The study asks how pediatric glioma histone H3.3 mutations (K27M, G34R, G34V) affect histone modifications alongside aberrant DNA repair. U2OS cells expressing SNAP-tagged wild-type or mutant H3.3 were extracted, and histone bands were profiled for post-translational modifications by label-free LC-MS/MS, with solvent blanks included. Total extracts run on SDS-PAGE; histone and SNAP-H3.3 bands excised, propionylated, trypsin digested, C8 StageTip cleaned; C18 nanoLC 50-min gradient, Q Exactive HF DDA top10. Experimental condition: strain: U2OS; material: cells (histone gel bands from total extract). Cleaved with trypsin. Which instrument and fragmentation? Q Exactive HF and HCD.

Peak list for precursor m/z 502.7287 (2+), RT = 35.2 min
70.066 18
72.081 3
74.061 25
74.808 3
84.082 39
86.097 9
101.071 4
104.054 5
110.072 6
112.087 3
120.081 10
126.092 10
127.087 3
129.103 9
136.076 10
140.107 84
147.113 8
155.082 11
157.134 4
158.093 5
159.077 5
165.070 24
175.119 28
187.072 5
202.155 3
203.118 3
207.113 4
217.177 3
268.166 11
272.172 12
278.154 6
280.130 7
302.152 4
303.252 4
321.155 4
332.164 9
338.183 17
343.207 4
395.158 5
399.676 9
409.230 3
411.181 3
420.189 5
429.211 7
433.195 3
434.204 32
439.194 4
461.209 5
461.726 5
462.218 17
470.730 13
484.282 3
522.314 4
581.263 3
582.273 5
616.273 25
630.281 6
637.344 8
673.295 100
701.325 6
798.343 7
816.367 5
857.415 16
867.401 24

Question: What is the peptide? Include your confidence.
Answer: M[Oxidation]K[Propionyl]GDYYR
Conf.: good
Other contenders: none

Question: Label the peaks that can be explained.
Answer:
immonium M	104.054
immonium R-NH3	112.087
immonium Y	136.076
y1-NH3	158.093
y1	175.119
b2-CH4SO	268.166
y2-NH3	321.155
b2	332.164
y2	338.183
y6++	429.211
parent-CH4SO++	470.730
y4	616.273
y5	673.295
y6	857.415

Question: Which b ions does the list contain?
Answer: b2.

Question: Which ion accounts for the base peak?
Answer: At m/z 673.295 the ion is y5, which denotes the last 5 residues (GDYYR), charge 1+.